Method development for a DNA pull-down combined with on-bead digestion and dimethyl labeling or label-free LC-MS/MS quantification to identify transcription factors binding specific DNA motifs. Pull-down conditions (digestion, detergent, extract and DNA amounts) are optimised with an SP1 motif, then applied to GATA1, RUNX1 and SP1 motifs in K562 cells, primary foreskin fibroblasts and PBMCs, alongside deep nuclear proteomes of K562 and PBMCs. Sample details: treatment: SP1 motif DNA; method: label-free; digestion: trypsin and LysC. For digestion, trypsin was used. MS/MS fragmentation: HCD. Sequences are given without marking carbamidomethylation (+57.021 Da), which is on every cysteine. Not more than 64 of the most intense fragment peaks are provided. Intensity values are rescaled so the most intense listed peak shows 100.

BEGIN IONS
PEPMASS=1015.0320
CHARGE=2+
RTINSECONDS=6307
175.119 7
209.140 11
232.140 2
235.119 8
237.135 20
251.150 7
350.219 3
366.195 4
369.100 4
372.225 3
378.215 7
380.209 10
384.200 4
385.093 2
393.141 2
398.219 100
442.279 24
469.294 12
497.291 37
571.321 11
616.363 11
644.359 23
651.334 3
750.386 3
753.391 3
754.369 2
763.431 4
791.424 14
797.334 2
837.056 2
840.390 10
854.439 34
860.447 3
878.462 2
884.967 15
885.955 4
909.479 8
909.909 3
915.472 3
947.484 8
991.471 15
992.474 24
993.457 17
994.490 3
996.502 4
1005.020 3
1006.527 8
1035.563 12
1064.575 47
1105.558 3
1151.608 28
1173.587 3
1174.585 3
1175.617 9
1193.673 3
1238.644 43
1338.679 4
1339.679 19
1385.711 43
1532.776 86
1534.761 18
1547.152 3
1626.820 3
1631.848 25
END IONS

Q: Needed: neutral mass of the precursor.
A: Neutral mass: 2028.049 Da; formula: (m/z − 1.00728) × 2.

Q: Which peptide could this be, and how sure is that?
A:
* FLHVFFSSPLPGEEPIGR	high, 99%

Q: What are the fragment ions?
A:
ion	m/z
y_1+	175.12
int HV-CO	209.14
y_2+	232.14
int HV	237.14
int LH	251.15
int LHV	350.22
b_3-H2O+	380.21
b_3+	398.22
y_4+	442.28
a_4+	469.29
b_4+	497.29
y_5+	571.32
a_5+	616.36
b_5+	644.36
a_6+	763.43
b_6+	791.42
y_8+	854.44
b_7-H2O+	860.45
b_7+	878.46
y_16++	884.97
b_8-H2O+	947.48
p-NH3++	1006.53
y_10+	1064.58
y_11+	1151.61
b_10+	1175.62
y_12+	1238.64
y_13+	1385.71
y_14+	1532.78
y_15+	1631.85

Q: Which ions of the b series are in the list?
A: b3, b4, b5, b6, b7 and b10.

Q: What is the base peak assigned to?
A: Peak at m/z 398.219, assigned b_3+: the first 3 residues (FLH), charge 1+.

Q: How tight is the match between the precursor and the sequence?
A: Taking 1015.0307 as the calculated m/z, the error equals +1.3 ppm.